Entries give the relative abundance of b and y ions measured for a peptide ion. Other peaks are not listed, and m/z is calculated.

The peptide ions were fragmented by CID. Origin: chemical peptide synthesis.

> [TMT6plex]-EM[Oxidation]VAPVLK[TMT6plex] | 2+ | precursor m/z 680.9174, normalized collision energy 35
peak 359.21 465 <b1>
peak 376.28 663 <y1>
peak 489.36 616 <y2>
peak 506.25 279 <b2>
peak 588.43 93 <y3>
peak 605.32 802 <b3>
peak 685.48 1000 <y4>
peak 756.52 977 <y5>
peak 773.41 35 <b5>
peak 855.59 337 <y6>
peak 872.47 233 <b6>
peak 985.56 267 <b7>
peak 1002.62 267 <y7>

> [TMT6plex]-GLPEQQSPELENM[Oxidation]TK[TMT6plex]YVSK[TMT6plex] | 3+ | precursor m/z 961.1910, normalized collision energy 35
peak 287.19 70 <b1>
peak 376.28 350 <y1>
peak 400.28 390 <b2>
peak 463.31 200 <y2>
peak 497.33 20 <b3>
peak 541.85 110 <y5^2>
peak 562.38 120 <y3>
peak 592.38 110 <y6^2>
peak 626.37 150 <b4>
peak 665.89 40 <y7^2>
peak 722.92 120 <y8^2>
peak 725.44 210 <y4>
peak 754.43 170 <b5>
peak 787.44 80 <y9^2>
peak 843.98 130 <y10^2>
peak 882.49 350 <b6>
peak 908.50 160 <y11^2>
peak 969.52 280 <b7>
peak 1000.54 170 <y13^2>
peak 1064.57 60 <y14^2>
peak 1066.57 40 <b8>
peak 1079.07 70 <b15^2>
peak 1082.70 70 <y5>
peak 1128.60 310 <y15^2>
peak 1160.60 130 <b16^2>
peak 1183.75 70 <y6>
peak 1193.12 60 <y16^2>
peak 1195.62 160 <b9>
peak 1210.13 1000 <b17^2>
peak 1241.65 690 <y17^2>
peak 1253.65 90 <b18^2>
peak 1298.19 30 <y18^2>
peak 1308.70 100 <b10>
peak 1330.78 530 <y7>
peak 1437.74 110 <b11>
peak 1444.82 30 <y8>
peak 1551.79 30 <b12>
peak 1573.87 20 <y9>
peak 1698.82 10 <b13>

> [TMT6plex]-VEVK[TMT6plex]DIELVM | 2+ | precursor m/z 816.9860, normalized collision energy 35
peak 329.24 20 <b1>
peak 458.28 70 <b2>
peak 515.32 480 <b5^2>
peak 557.35 30 <b3>
peak 571.86 130 <b6^2>
peak 604.34 10 <y5>
peak 636.38 700 <b7^2>
peak 692.93 1000 <b8^2>
peak 742.46 750 <b9^2>
peak 1029.63 30 <b5>
peak 1076.62 20 <y7>
peak 1142.72 20 <b6>
peak 1175.69 30 <y8>
peak 1271.76 20 <b7>
peak 1304.73 30 <y9>
peak 1384.85 10 <b8>

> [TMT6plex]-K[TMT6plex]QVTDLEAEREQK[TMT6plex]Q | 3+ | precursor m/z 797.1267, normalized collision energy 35
peak 358.25 20 <b2^2>
peak 407.78 10 <b3^2>
peak 458.31 20 <b4^2>
peak 459.27 190 <y5^2>
peak 504.33 60 <y2>
peak 515.82 250 <b5^2>
peak 523.79 20 <y6^2>
peak 559.31 370 <y7^2>
peak 572.36 60 <b6^2>
peak 587.43 100 <b1>
peak 623.83 20 <y8^2>
peak 632.39 80 <y3>
peak 636.88 140 <b7^2>
peak 672.40 110 <b8^2>
peak 680.38 920 <y9^2>
peak 715.49 70 <b2>
peak 736.92 90 <b9^2>
peak 737.89 40 <y10^2>
peak 761.44 120 <y4>
peak 788.41 60 <y11^2>
peak 814.56 80 <b3>
peak 837.95 40 <y12^2>
peak 879.49 110 <b11^2>
peak 901.98 40 <y13^2>
peak 915.60 20 <b4>
peak 917.54 20 <y5>
peak 943.52 60 <b12^2>
peak 1030.63 700 <b5>
peak 1046.58 10 <y6>
peak 1117.62 1000 <y7>
peak 1122.15 10 <b13^2>
peak 1143.71 20 <b6>
peak 1246.66 10 <y8>
peak 1272.76 110 <b7>
peak 1343.79 20 <b8>
peak 1359.74 60 <y9>
peak 1472.84 50 <b9>
peak 1474.77 10 <y10>

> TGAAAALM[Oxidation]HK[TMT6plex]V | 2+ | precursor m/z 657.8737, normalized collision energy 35
peak 230.11 80 <b3>
peak 301.15 40 <b4>
peak 372.19 40 <b5>
peak 436.76 30 <y5^2>
peak 443.22 60 <b6>
peak 472.28 80 <y6^2>
peak 475.34 170 <y2>
peak 507.80 70 <y7^2>
peak 543.32 80 <y8^2>
peak 556.31 80 <b7>
peak 578.84 70 <y9^2>
peak 599.33 1000 <b10^2>
peak 607.35 40 <y10^2>
peak 612.40 260 <y3>
peak 703.34 20 <b8>
peak 759.44 180 <y4>
peak 840.40 50 <b9>
peak 872.52 120 <y5>
peak 943.56 90 <y6>
peak 1014.60 40 <y7>
peak 1085.63 10 <y8>
peak 1156.67 10 <y9>

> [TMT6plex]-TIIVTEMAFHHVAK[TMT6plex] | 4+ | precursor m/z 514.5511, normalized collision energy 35
peak 273.69 20 <y3^2>
peak 323.19 10 <y6^3>
peak 342.22 100 <y4^2>
peak 346.87 10 <y7^3>
peak 376.28 140 <y1>
peak 390.55 100 <y8^3>
peak 410.75 140 <y5^2>
peak 433.57 80 <y9^3>
peak 444.30 190 <b2>
peak 447.31 320 <y2>
peak 467.25 610 <y10^3>
peak 484.29 190 <y6^2>
peak 500.27 290 <y11^3>
peak 503.94 60 <b11^3>
peak 519.81 210 <y7^2>
peak 536.96 80 <b12^3>
peak 537.97 50 <y12^3>
peak 546.38 120 <y3>
peak 557.39 590 <b3>
peak 560.64 60 <b13^3>
peak 585.33 910 <y8^2>
peak 649.85 570 <y9^2>
peak 656.45 420 <b4>
peak 683.44 100 <y4>
peak 686.88 40 <b10^2>
peak 700.37 1000 <y10^2>
peak 749.91 180 <y11^2>
peak 755.41 160 <b11^2>
peak 757.50 90 <b5>
peak 886.54 130 <b6>

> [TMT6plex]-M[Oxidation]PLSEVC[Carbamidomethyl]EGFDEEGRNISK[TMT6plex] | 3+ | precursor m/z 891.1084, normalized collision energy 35
peak 452.28 143 <y6^2>
peak 581.32 571 <y8^2>
peak 740.88 428 <y11^2>
peak 846.54 143 <y5>
peak 934.95 286 <y14^2>
peak 1148.52 1000 <b18^2>

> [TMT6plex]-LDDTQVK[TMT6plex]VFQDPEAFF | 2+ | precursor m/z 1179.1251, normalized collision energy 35
peak 458.28 50 <b2>
peak 573.31 140 <b3>
peak 610.29 90 <y5>
peak 674.36 30 <b4>
peak 679.41 50 <b8^2>
peak 725.31 10 <y6>
peak 752.94 50 <b9^2>
peak 802.41 30 <b5>
peak 816.97 80 <b10^2>
peak 853.37 10 <y7>
peak 874.49 1000 <b11^2>
peak 901.48 50 <b6>
peak 923.01 20 <b12^2>
peak 987.53 100 <b13^2>
peak 1000.44 20 <y8>
peak 1008.00 20 <y15^2>
peak 1023.05 300 <b14^2>
peak 1096.59 440 <b15^2>
peak 1099.51 20 <y9>
peak 1258.74 60 <b7>
peak 1357.81 90 <b8>
peak 1456.77 40 <y10>
peak 1504.88 50 <b9>
peak 1555.84 10 <y11>
peak 1632.94 50 <b10>
peak 1683.89 10 <y12>
peak 1747.96 270 <b11>
peak 1784.94 70 <y13>
peak 1899.97 40 <y14>

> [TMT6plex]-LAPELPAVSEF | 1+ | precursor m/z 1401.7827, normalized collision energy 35
peak 414.29 150 <b2>
peak 511.34 20 <b3>
peak 640.39 660 <b4>
peak 649.32 210 <y6>
peak 753.47 1000 <b5>
peak 762.40 60 <y7>
peak 850.52 70 <b6>
peak 921.56 390 <b7>
peak 988.50 340 <y9>
peak 1020.63 730 <b8>
peak 1059.54 180 <y10>
peak 1107.66 210 <b9>
peak 1236.70 550 <b10>